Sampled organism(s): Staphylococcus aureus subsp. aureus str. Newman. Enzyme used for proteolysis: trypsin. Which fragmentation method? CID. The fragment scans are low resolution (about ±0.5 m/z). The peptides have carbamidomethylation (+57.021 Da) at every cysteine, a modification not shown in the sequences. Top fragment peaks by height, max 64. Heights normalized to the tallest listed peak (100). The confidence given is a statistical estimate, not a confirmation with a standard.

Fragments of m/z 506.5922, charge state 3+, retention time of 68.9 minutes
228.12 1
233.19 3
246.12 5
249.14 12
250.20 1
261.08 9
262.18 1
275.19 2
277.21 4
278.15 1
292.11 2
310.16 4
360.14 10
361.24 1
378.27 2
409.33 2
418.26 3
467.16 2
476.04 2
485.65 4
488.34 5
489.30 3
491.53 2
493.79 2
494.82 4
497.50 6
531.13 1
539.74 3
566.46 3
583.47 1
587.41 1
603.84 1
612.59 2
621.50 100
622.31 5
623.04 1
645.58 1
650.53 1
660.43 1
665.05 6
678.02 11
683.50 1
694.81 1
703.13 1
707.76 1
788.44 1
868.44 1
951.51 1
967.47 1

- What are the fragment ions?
  a2 = 249.14, y2 = 275.19, b2 = 277.21, y9+++ = 360.14, y7++ = 418.26, y9++ = 539.74, y10++ = 621.50, y11++ = 678.02

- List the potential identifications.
  YLYQDGQFLDKK - secure, 99%

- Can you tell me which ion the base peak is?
  mz=621.50; ion=y10++; description=the last 10 residues (YQDGQFLDKK), charge 2+

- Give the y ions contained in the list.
  y2, y7, y9, y10 and y11.

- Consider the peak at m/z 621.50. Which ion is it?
  m/z 621.50: y10++, the last 10 residues (YQDGQFLDKK), charge 2+.